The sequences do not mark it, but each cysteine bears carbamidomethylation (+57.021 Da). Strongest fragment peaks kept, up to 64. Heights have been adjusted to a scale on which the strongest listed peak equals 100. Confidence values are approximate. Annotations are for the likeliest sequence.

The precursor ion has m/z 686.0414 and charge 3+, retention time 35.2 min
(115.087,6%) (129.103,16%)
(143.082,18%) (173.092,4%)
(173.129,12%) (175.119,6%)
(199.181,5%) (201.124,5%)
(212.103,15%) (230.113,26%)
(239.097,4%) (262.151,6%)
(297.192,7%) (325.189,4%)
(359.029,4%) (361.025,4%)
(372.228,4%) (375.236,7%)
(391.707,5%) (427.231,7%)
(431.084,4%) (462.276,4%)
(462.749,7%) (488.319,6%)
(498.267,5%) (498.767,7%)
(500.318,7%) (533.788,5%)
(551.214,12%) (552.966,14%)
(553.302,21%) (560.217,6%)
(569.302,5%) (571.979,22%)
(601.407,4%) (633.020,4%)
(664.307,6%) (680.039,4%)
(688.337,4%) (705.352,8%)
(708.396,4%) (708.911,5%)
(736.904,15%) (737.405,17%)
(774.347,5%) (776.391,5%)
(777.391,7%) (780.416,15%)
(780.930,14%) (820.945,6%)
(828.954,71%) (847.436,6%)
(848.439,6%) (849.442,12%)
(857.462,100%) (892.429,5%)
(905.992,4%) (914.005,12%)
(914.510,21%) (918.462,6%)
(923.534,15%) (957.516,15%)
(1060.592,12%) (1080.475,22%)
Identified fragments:
m/z 857.462: y16 2+
m/z 828.954: y15 2+
m/z 230.113: b3
m/z 914.510: y17 2+ isotope
m/z 143.082: b2
m/z 737.405: y13 2+ isotope
m/z 212.103: b3-H2O
m/z 780.416: y14 2+
m/z 957.516: y18 2+
m/z 923.534: y8
m/z 736.904: y13 2+
m/z 173.129: SL-CO internal
m/z 1060.592: y9
m/z 914.005: y17 2+
m/z 375.236: y3
m/z 175.119: y1
m/z 262.151: y2
m/z 488.319: y4
m/z 115.087: a2
m/z 201.124: SL internal
m/z 776.391: b16-NH3 2+
m/z 708.396: y12 2+
m/z 680.039: precursor-H2O 3+
m/z 601.407: y5
m/z 325.189: b4-H2O
m/z 462.276: y8 2+
Peptide candidates:
1) AASLGPSGLQNHGQHLILSR - firm, 99%
Modified residues: none | Calculated mass: 2055.0974 Da | Mass error: +2.4 ppm | Share of listed intensity explained: 60% | Protein: Ligand-dependent corepressor (LCOR, Q96JN0)

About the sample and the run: This sample is of Homo sapiens origin. Which fragmentation method? HCD.